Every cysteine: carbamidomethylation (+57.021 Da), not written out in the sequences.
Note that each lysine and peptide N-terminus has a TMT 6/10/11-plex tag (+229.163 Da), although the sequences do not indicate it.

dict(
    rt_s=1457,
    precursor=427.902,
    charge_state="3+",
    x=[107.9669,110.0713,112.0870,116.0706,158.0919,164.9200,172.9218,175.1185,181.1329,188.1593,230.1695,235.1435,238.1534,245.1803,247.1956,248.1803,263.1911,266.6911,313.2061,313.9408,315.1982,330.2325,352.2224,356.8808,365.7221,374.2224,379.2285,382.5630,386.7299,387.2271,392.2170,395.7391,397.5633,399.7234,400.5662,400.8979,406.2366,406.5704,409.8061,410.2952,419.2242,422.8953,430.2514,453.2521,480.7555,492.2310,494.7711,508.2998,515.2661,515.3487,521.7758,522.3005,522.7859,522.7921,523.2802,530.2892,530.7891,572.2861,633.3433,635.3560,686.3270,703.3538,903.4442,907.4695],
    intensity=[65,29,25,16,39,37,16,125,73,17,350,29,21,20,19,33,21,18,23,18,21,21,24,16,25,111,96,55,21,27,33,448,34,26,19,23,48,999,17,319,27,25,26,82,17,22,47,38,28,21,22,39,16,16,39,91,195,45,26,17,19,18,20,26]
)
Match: M[Oxidation]DSGNKR 95%
Modified residues: oxidation on M1; Chemical formula: C46[13C]8H94N14[15N]2O17S; Calculated mass: 1280.6913 Da; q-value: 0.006; Residues the ladder does not order: G4-N5
Labelled peaks: 175.12 [y(1)], 266.69 [y(2) 2+], 352.22 [y(4) 2+], 395.74 [y(5) 2+], 453.25 [y(6) 2+], 492.23 [b(2)], 158.09 [y(1)-NH3], 515.35 [y(2)-NH3], 315.20 [y(3)-NH3 2+], 386.73 [y(5)-H2O 2+], 387.23 [y(5)-NH3 2+], 515.27 [b(3)-CH4SO], 572.29 [b(4)-CH4SO], 686.33 [b(5)-CH4SO], 406.57 [prec-CH4SO 3+], 112.09 [Imm-R-NH3], 230.17 [whole tag]

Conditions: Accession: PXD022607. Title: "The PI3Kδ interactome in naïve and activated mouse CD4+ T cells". Organism(s): Mus musculus. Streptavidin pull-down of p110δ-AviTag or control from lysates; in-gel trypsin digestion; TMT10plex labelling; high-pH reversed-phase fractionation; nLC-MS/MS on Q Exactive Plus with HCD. Sample conditions: material: CD4+ T cell blasts; extract: streptavidin affinity purification; mixed: p110δ-AviTag vs control pull-down, unstimulated vs TCR-stimulated. Peptides were generated by digestion with trypsin. Instrument: Q Exactive Plus, HCD.